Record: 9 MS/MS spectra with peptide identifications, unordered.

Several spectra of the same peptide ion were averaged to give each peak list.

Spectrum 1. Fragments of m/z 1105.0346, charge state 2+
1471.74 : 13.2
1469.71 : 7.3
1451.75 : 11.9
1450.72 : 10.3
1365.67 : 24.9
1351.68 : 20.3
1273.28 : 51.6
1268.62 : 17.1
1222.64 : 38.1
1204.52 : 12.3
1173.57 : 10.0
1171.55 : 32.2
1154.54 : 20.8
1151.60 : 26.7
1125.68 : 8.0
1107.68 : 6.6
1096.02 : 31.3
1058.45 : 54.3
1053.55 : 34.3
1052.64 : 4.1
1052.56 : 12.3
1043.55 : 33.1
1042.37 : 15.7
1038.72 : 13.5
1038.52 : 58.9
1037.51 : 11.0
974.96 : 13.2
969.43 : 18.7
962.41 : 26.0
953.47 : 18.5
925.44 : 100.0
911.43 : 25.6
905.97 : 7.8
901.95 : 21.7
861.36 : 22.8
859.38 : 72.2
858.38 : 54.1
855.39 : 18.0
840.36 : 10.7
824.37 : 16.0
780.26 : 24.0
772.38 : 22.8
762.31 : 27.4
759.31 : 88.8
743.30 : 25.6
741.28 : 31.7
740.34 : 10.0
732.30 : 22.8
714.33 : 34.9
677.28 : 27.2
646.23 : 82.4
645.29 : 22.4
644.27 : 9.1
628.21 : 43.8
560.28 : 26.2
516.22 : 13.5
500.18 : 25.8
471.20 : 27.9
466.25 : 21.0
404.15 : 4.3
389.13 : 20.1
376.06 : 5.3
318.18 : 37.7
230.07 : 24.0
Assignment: DGATGDEIVEALIANSSTFGNK
Confidence: strong, 90%
Assignments:
1471.74 : 13.2 [unknown]
1469.71 : 7.3 [b15]
1451.75 : 11.9 [unknown]
1450.72 : 10.3 [y14]
1365.67 : 24.9 [unknown]
1351.68 : 20.3 [y13]
1273.28 : 51.6 [unknown]
1268.62 : 17.1 [unknown]
1222.64 : 38.1 [y12]
1204.52 : 12.3 [unknown]
1173.57 : 10.0 [unknown]
1171.55 : 32.2 [b12]
1154.54 : 20.8 [unknown]
1151.60 : 26.7 [y11]
1125.68 : 8.0 [unknown]
1107.68 : 6.6 [unknown]
1096.02 : 31.3 [parent-H2O++]
1058.45 : 54.3 [b11]
1053.55 : 34.3 [unknown]
1052.64 : 4.1 [unknown]
1052.56 : 12.3 [unknown]
1043.55 : 33.1 [unknown]
1042.37 : 15.7 [unknown]
1038.72 : 13.5 [unknown]
1038.52 : 58.9 [y10]
1037.51 : 11.0 [unknown]
974.96 : 13.2 [y19-NH3++]
969.43 : 18.7 [b10-H2O]
962.41 : 26.0 [unknown]
953.47 : 18.5 [unknown]
925.44 : 100.0 [y9]
911.43 : 25.6 [unknown]
905.97 : 7.8 [unknown]
901.95 : 21.7 [unknown]
861.36 : 22.8 [unknown]
859.38 : 72.2 [unknown]
858.38 : 54.1 [b9]
855.39 : 18.0 [unknown]
840.36 : 10.7 [b9-H2O]
824.37 : 16.0 [unknown]
780.26 : 24.0 [unknown]
772.38 : 22.8 [unknown]
762.31 : 27.4 [unknown]
759.31 : 88.8 [b8]
743.30 : 25.6 [unknown]
741.28 : 31.7 [unknown]
740.34 : 10.0 [y7]
732.30 : 22.8 [unknown]
714.33 : 34.9 [unknown]
677.28 : 27.2 [unknown]
646.23 : 82.4 [b7]
645.29 : 22.4 [unknown]
644.27 : 9.1 [unknown]
628.21 : 43.8 [b7-H2O]
560.28 : 26.2 [unknown]
516.22 : 13.5 [unknown]
500.18 : 25.8 [unknown]
471.20 : 27.9 [unknown]
466.25 : 21.0 [unknown]
404.15 : 4.3 [unknown]
389.13 : 20.1 [unknown]
376.06 : 5.3 [unknown]
318.18 : 37.7 [y3]
230.07 : 24.0 [unknown]

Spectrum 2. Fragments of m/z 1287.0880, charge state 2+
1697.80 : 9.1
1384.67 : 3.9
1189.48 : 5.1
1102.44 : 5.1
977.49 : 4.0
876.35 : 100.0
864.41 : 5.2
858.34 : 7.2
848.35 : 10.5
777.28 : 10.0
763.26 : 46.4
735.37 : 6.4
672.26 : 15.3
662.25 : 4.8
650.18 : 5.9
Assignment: DVDC(cam)C(cam)LIPESPFYLEGEGGLFR
Confidence: strong, 90%
Assignments:
1697.80 : 9.1 [y15]
1384.67 : 3.9 [y12]
1189.48 : 5.1 [b10]
1102.44 : 5.1 [b9]
977.49 : 4.0 [y9]
876.35 : 100.0 [b7]
864.41 : 5.2 [y8]
858.34 : 7.2 [b7-H2O]
848.35 : 10.5 [a7]
777.28 : 10.0 [unknown]
763.26 : 46.4 [b6]
735.37 : 6.4 [y7]
672.26 : 15.3 [unknown]
662.25 : 4.8 [unknown]
650.18 : 5.9 [b5]

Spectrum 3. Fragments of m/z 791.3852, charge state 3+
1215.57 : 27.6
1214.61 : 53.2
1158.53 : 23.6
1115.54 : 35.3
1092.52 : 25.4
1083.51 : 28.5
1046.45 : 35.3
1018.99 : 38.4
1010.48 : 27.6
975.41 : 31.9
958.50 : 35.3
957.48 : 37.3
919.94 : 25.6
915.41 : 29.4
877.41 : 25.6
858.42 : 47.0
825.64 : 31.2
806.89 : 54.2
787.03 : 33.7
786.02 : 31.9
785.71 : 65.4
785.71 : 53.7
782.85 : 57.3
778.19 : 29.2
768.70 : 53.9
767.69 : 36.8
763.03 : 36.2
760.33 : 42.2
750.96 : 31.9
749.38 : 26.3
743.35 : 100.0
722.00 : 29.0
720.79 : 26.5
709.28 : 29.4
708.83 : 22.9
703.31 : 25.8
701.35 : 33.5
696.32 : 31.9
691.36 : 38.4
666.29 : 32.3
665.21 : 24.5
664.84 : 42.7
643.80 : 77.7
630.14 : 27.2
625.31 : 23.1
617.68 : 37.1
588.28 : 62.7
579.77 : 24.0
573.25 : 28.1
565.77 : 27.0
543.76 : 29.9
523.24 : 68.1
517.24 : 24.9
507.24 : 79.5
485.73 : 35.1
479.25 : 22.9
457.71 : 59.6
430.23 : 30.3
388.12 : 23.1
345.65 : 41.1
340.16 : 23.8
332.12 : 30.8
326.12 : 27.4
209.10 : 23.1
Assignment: AHQAQHSPGMIQETIVHSSGEK
Confidence: strong, 90%
Assignments:
1215.57 : 27.6 [unknown]
1214.61 : 53.2 [y11]
1158.53 : 23.6 [b11]
1115.54 : 35.3 [unknown]
1092.52 : 25.4 [unknown]
1083.51 : 28.5 [unknown]
1046.45 : 35.3 [unknown]
1018.99 : 38.4 [unknown]
1010.48 : 27.6 [unknown]
975.41 : 31.9 [unknown]
958.50 : 35.3 [y9 13C]
957.48 : 37.3 [y9]
919.94 : 25.6 [unknown]
915.41 : 29.4 [unknown]
877.41 : 25.6 [unknown]
858.42 : 47.0 [unknown]
825.64 : 31.2 [unknown]
806.89 : 54.2 [y15++]
787.03 : 33.7 [unknown]
786.02 : 31.9 [unknown]
785.71 : 65.4 [unknown]
785.71 : 53.7 [parent-NH3+++]
782.85 : 57.3 [unknown]
778.19 : 29.2 [unknown]
768.70 : 53.9 [unknown]
767.69 : 36.8 [y21+++]
763.03 : 36.2 [unknown]
760.33 : 42.2 [b7]
750.96 : 31.9 [unknown]
749.38 : 26.3 [y14-H2O++]
743.35 : 100.0 [y7]
722.00 : 29.0 [y20+++]
720.79 : 26.5 [unknown]
709.28 : 29.4 [unknown]
708.83 : 22.9 [unknown]
703.31 : 25.8 [unknown]
701.35 : 33.5 [unknown]
696.32 : 31.9 [unknown]
691.36 : 38.4 [unknown]
666.29 : 32.3 [unknown]
665.21 : 24.5 [unknown]
664.84 : 42.7 [unknown]
643.80 : 77.7 [b12++]
630.14 : 27.2 [unknown]
625.31 : 23.1 [unknown]
617.68 : 37.1 [unknown]
588.28 : 62.7 [unknown]
579.77 : 24.0 [b11++]
573.25 : 28.1 [unknown]
565.77 : 27.0 [unknown]
543.76 : 29.9 [y10++]
523.24 : 68.1 [b10++]
517.24 : 24.9 [unknown]
507.24 : 79.5 [y5]
485.73 : 35.1 [unknown]
479.25 : 22.9 [y9++]
457.71 : 59.6 [b9++]
430.23 : 30.3 [unknown]
388.12 : 23.1 [unknown]
345.65 : 41.1 [unknown]
340.16 : 23.8 [unknown]
332.12 : 30.8 [unknown]
326.12 : 27.4 [unknown]
209.10 : 23.1 [b2]

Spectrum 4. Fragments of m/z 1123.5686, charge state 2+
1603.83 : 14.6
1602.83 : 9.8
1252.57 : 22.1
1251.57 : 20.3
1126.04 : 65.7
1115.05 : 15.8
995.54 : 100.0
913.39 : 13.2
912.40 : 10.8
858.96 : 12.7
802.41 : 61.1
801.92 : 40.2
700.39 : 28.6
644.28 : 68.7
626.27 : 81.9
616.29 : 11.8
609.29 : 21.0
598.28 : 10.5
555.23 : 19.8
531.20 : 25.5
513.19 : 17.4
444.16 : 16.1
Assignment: DAADASLPNGPIEPPTPLSEVR
Confidence: strong, 90%
Assignments:
1603.83 : 14.6 [y15 13C]
1602.83 : 9.8 [y15]
1252.57 : 22.1 [b13 13C]
1251.57 : 20.3 [b13]
1126.04 : 65.7 [unknown]
1115.05 : 15.8 [parent-NH3++]
995.54 : 100.0 [y9]
913.39 : 13.2 [unknown]
912.40 : 10.8 [b10]
858.96 : 12.7 [unknown]
802.41 : 61.1 [y15++ 13C]
801.92 : 40.2 [y15++]
700.39 : 28.6 [y6]
644.28 : 68.7 [b7]
626.27 : 81.9 [b7-H2O]
616.29 : 11.8 [a7]
609.29 : 21.0 [unknown]
598.28 : 10.5 [unknown]
555.23 : 19.8 [unknown]
531.20 : 25.5 [b6]
513.19 : 17.4 [b6-H2O]
444.16 : 16.1 [b5]

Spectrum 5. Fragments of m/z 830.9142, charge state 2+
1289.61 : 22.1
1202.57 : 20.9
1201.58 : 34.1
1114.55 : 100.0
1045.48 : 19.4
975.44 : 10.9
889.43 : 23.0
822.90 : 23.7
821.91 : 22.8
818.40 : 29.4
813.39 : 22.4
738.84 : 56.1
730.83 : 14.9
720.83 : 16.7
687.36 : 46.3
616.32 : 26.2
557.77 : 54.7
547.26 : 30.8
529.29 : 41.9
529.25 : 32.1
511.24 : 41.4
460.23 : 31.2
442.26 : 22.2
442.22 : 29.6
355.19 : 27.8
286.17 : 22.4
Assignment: ALTSSSPQAMASSPTPK
Confidence: very strong, 99%
Assignments:
1289.61 : 22.1 [unknown]
1202.57 : 20.9 [y12 13C]
1201.58 : 34.1 [y12]
1114.55 : 100.0 [y11]
1045.48 : 19.4 [b11]
975.44 : 10.9 [unknown]
889.43 : 23.0 [y9]
822.90 : 23.7 [unknown]
821.91 : 22.8 [parent-H2O++]
818.40 : 29.4 [y8]
813.39 : 22.4 [unknown]
738.84 : 56.1 [y15++]
730.83 : 14.9 [unknown]
720.83 : 16.7 [unknown]
687.36 : 46.3 [y7]
616.32 : 26.2 [y6]
557.77 : 54.7 [y11++]
547.26 : 30.8 [b6]
529.29 : 41.9 [y5]
529.25 : 32.1 [b6-H2O]
511.24 : 41.4 [unknown]
460.23 : 31.2 [b5]
442.26 : 22.2 [y4]
442.22 : 29.6 [b5-H2O]
355.19 : 27.8 [b4-H2O]
286.17 : 22.4 [b3]

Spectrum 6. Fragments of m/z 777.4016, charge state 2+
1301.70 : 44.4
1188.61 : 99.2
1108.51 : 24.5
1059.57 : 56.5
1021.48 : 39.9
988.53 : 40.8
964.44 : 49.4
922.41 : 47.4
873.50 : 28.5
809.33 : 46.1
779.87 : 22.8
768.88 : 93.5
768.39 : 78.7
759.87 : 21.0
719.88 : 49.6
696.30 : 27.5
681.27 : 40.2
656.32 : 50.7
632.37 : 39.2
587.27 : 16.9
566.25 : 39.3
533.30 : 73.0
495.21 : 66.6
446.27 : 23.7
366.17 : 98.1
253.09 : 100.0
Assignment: DHIEADQIVSWLK
Confidence: very strong, 99%
Assignments:
1301.70 : 44.4 [y11]
1188.61 : 99.2 [y10]
1108.51 : 24.5 [b10]
1059.57 : 56.5 [y9]
1021.48 : 39.9 [b9]
988.53 : 40.8 [y8]
964.44 : 49.4 [unknown]
922.41 : 47.4 [b8]
873.50 : 28.5 [y7]
809.33 : 46.1 [b7]
779.87 : 22.8 [unknown]
768.88 : 93.5 [parent-NH3++]
768.39 : 78.7 [parent-H2O++]
759.87 : 21.0 [unknown]
719.88 : 49.6 [y12++]
696.30 : 27.5 [unknown]
681.27 : 40.2 [b6]
656.32 : 50.7 [unknown]
632.37 : 39.2 [y5]
587.27 : 16.9 [unknown]
566.25 : 39.3 [b5]
533.30 : 73.0 [y4]
495.21 : 66.6 [b4]
446.27 : 23.7 [y3]
366.17 : 98.1 [b3]
253.09 : 100.0 [b2]

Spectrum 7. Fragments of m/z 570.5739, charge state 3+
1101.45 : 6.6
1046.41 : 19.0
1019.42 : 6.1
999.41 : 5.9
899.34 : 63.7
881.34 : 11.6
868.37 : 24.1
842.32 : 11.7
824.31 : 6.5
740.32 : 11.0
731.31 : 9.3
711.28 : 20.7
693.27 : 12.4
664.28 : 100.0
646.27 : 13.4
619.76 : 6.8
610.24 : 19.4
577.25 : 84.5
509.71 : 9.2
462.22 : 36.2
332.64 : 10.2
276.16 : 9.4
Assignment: DDELHTMGFSN(deam)GETR
Confidence: very strong, 99%
Assignments:
1101.45 : 6.6 [unknown]
1046.41 : 19.0 [b9]
1019.42 : 6.1 [unknown]
999.41 : 5.9 [y9]
899.34 : 63.7 [b8]
881.34 : 11.6 [b8-H2O]
868.37 : 24.1 [y8]
842.32 : 11.7 [b7]
824.31 : 6.5 [b7-H2O]
740.32 : 11.0 [y13++]
731.31 : 9.3 [y13-H2O++]
711.28 : 20.7 [b6]
693.27 : 12.4 [b6-H2O]
664.28 : 100.0 [y6]
646.27 : 13.4 [y6-H2O]
619.76 : 6.8 [unknown]
610.24 : 19.4 [b5]
577.25 : 84.5 [y5]
509.71 : 9.2 [unknown]
462.22 : 36.2 [y4]
332.64 : 10.2 [y6++]
276.16 : 9.4 [y2]

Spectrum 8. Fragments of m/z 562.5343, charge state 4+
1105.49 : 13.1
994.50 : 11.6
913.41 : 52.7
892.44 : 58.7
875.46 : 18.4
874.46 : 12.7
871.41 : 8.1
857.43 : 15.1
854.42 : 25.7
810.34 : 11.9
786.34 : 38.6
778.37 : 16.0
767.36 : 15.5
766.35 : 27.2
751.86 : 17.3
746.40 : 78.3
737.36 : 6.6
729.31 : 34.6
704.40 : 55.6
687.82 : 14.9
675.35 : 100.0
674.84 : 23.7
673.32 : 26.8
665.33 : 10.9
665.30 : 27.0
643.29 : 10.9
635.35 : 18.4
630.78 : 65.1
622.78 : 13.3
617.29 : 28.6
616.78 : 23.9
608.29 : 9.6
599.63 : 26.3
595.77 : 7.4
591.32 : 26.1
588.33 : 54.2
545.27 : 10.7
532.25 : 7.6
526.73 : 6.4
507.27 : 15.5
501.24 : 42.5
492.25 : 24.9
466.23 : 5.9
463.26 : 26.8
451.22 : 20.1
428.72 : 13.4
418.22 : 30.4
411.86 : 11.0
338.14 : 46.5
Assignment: AHELYDGLHSHLQASGIDGVK
Confidence: very strong, 99%
Assignments:
1105.49 : 13.1 [b10-H2O]
994.50 : 11.6 [unknown]
913.41 : 52.7 [unknown]
892.44 : 58.7 [unknown]
875.46 : 18.4 [unknown]
874.46 : 12.7 [y9]
871.41 : 8.1 [unknown]
857.43 : 15.1 [y9-NH3]
854.42 : 25.7 [unknown]
810.34 : 11.9 [unknown]
786.34 : 38.6 [b7]
778.37 : 16.0 [b14-NH3++]
767.36 : 15.5 [unknown]
766.35 : 27.2 [unknown]
751.86 : 17.3 [unknown]
746.40 : 78.3 [y8]
737.36 : 6.6 [unknown]
729.31 : 34.6 [b6]
704.40 : 55.6 [unknown]
687.82 : 14.9 [unknown]
675.35 : 100.0 [y7]
674.84 : 23.7 [y13++]
673.32 : 26.8 [unknown]
665.33 : 10.9 [unknown]
665.30 : 27.0 [unknown]
643.29 : 10.9 [unknown]
635.35 : 18.4 [unknown]
630.78 : 65.1 [b11++]
622.78 : 13.3 [unknown]
617.29 : 28.6 [unknown]
616.78 : 23.9 [unknown]
608.29 : 9.6 [unknown]
599.63 : 26.3 [y17+++]
595.77 : 7.4 [unknown]
591.32 : 26.1 [unknown]
588.33 : 54.2 [y6]
545.27 : 10.7 [y16+++]
532.25 : 7.6 [unknown]
526.73 : 6.4 [unknown]
507.27 : 15.5 [unknown]
501.24 : 42.5 [b13+++]
492.25 : 24.9 [unknown]
466.23 : 5.9 [SHLQ internal]
463.26 : 26.8 [unknown]
451.22 : 20.1 [b4]
428.72 : 13.4 [y9-H2O++]
418.22 : 30.4 [y4]
411.86 : 11.0 [unknown]
338.14 : 46.5 [b3]

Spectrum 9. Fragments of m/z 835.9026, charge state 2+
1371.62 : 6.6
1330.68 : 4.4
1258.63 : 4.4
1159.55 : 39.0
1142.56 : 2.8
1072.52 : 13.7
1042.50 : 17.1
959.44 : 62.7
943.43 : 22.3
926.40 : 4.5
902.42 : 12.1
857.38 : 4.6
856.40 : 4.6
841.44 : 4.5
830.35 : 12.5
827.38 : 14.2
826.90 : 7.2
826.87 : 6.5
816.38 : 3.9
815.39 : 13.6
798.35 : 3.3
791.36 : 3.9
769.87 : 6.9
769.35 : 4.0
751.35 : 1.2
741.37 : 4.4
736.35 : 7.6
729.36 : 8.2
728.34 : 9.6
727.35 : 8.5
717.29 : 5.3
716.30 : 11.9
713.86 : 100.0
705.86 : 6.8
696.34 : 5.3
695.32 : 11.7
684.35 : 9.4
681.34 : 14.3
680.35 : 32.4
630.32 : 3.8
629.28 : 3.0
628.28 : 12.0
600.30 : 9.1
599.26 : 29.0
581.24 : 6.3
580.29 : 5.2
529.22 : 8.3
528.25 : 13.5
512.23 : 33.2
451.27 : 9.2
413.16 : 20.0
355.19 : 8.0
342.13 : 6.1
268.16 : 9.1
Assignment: DEPAVSIGSSSLSEHR
Confidence: very strong, 99%
Assignments:
1371.62 : 6.6 [unknown]
1330.68 : 4.4 [unknown]
1258.63 : 4.4 [y12]
1159.55 : 39.0 [y11]
1142.56 : 2.8 [y11-NH3]
1072.52 : 13.7 [y10]
1042.50 : 17.1 [unknown]
959.44 : 62.7 [y9]
943.43 : 22.3 [b10]
926.40 : 4.5 [unknown]
902.42 : 12.1 [y8]
857.38 : 4.6 [unknown]
856.40 : 4.6 [b9]
841.44 : 4.5 [unknown]
830.35 : 12.5 [unknown]
827.38 : 14.2 [parent-NH3++]
826.90 : 7.2 [parent-H2O++]
826.87 : 6.5 [unknown]
816.38 : 3.9 [unknown]
815.39 : 13.6 [y7]
798.35 : 3.3 [y7-NH3]
791.36 : 3.9 [unknown]
769.87 : 6.9 [y15-NH3++]
769.35 : 4.0 [b8]
751.35 : 1.2 [b8-H2O]
741.37 : 4.4 [a8]
736.35 : 7.6 [unknown]
729.36 : 8.2 [unknown]
728.34 : 9.6 [y6]
727.35 : 8.5 [unknown]
717.29 : 5.3 [unknown]
716.30 : 11.9 [unknown]
713.86 : 100.0 [y14++]
705.86 : 6.8 [unknown]
696.34 : 5.3 [unknown]
695.32 : 11.7 [unknown]
684.35 : 9.4 [unknown]
681.34 : 14.3 [unknown]
680.35 : 32.4 [unknown]
630.32 : 3.8 [unknown]
629.28 : 3.0 [unknown]
628.28 : 12.0 [unknown]
600.30 : 9.1 [unknown]
599.26 : 29.0 [b6]
581.24 : 6.3 [b6-H2O]
580.29 : 5.2 [y11++]
529.22 : 8.3 [unknown]
528.25 : 13.5 [y4]
512.23 : 33.2 [b5]
451.27 : 9.2 [unknown]
413.16 : 20.0 [b4]
355.19 : 8.0 [PAVS internal]
342.13 : 6.1 [b3]
268.16 : 9.1 [PAV internal]

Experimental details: The sample derives from Zea mays. Fragmentation was done with CID.